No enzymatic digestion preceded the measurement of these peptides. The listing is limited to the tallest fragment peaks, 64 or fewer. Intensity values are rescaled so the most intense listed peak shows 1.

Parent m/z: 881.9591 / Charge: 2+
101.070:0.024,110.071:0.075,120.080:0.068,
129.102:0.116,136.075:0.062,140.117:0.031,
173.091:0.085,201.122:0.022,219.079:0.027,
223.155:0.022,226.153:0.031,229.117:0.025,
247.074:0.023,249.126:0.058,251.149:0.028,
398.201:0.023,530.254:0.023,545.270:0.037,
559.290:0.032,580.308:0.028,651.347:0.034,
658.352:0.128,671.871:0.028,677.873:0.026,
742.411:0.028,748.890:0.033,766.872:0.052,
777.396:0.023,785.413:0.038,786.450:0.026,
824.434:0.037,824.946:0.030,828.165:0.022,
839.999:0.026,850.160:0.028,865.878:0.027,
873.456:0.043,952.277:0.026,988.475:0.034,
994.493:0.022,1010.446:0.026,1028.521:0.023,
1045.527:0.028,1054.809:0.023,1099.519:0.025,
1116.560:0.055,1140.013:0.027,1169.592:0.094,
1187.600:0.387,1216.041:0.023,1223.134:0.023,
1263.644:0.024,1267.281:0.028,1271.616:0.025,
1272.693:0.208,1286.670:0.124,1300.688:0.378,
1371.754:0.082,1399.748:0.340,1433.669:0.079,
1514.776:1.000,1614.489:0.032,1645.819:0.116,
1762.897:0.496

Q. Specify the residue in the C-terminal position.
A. Valine (V)

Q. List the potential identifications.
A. DGPKFLKSGDAAIVDMV
Estimated confidence: 0.99
Lower-ranked matches: none close

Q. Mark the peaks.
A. b15+ = 1514.78, precursor+ = 1762.90, b12+ = 1187.60, b13+ = 1300.69, b14+ = 1399.75, a13+ = 1272.69, b6+ = 658.35, b16+ = 1645.82, b12-H2O+ = 1169.59, a14+ = 1371.75, immonium F = 120.08, y2+ = 249.13, b11+ = 1116.56, b5+ = 545.27, y16++ = 824.43, b15-H2O++ = 748.89, internal-PK = 226.15, b10+ = 1045.53, internal-DM-CO = 219.08, b7+ = 786.45, internal-DM = 247.07, b4+ = 398.20

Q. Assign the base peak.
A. m/z 1514.776 represents b15+, namely the first 15 residues (DGPKFLKSGDAAIVD), charge 1+.

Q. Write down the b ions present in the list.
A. b4, b5, b6, b7, b10, b11, b12, b13, b14, b15 and b16.

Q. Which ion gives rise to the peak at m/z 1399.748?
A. The ion observed at m/z 1399.748 is b14+. It represents the first 14 residues (DGPKFLKSGDAAIV), charge 1+.